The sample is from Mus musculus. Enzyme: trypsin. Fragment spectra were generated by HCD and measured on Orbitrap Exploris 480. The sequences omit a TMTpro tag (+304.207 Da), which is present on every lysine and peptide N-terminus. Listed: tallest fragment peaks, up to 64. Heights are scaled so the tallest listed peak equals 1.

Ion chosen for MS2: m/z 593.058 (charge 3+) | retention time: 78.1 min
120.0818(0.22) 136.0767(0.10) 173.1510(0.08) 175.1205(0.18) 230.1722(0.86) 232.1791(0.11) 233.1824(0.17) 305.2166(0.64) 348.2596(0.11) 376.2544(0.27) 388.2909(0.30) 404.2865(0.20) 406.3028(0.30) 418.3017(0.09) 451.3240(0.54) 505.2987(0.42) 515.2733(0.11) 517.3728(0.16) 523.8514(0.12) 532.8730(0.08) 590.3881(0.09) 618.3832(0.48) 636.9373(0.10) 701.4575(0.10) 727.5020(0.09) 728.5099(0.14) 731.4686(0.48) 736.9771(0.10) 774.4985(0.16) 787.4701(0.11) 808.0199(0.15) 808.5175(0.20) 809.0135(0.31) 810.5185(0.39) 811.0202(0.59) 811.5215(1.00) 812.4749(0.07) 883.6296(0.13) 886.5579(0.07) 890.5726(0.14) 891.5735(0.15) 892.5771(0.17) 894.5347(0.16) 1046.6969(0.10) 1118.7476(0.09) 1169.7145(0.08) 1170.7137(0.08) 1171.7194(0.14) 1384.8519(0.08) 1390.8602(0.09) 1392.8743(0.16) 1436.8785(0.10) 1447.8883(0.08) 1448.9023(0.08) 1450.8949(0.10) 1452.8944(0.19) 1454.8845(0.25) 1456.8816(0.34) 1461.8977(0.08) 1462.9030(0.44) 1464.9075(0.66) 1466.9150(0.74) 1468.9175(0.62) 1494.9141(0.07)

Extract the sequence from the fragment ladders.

Since the precursor at m/z 593.058 has charge 3+, its neutral mass is 1776.152 Da.

y series | from C-terminus | start H2O + H+ (19.018):
y1 451.3240: +432.3062 = K(+304.21)
y2 883.6296: +432.3056 = K(+304.21)
y3 1046.6969: +163.0673 = Y
End of the y ladder to MH+: 730.46 = unidentified residues

Beginning at a proton (1.007), read the b ions from the N-terminus:
b1 376.2544: +375.2471 = A with the terminal +304.21
b2 505.2987: +129.0443 = E
b3 618.3832: +113.0845 = L/I
b4 731.4686: +113.0854 = L/I
b5 894.5347: +163.0661 = Y
Taking water and the last b ion from MH+ leaves 864.61 = tentatively K(+304.21) + K(+304.21)

The spectrum is assigned to AELLYKK, calculated mass 1776.133 Da. Note that the steps do not separate L from I.

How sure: very high, 99%
What each peak is: 136.0767 [immonium Y] | 305.2166 [tag ion] | 348.2596 [a1] | 376.2544 [b1] | 451.3240 [y1] | 505.2987 [b2] | 523.8514 [y3(2+)] | 590.3881 [a3] | 618.3832 [b3] | 636.9373 [y5(2+)] | 701.4575 [y6(2+)] | 731.4686 [b4] | 883.6296 [y2] | 894.5347 [b5] | 1046.6969 [y3]